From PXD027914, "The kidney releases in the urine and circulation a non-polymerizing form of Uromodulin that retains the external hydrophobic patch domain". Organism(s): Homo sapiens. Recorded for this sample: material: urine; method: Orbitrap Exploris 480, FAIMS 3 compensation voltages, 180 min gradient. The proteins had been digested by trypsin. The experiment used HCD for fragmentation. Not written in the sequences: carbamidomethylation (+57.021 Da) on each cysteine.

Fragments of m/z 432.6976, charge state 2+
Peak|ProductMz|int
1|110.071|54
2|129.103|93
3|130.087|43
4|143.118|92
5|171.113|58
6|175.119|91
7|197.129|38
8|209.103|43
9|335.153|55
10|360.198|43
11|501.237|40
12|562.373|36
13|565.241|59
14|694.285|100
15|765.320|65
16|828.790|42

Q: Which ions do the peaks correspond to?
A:
175.119 → y1
335.153 → y2
565.241 → y4
694.285 → y5
765.320 → y6
171.113 → b2
143.118 → a2

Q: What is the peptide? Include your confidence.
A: VAETECR
Confidence: 99%

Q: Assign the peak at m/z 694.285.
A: m/z 694.285 is due to y5, that is, the last 5 residues (ETECR), charge 1+.

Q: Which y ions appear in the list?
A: y1, y2, y4, y5 and y6.

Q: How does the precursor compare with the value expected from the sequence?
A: Against the calculated m/z of 432.6976, the error is -0.1 ppm.

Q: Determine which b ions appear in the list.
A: b2.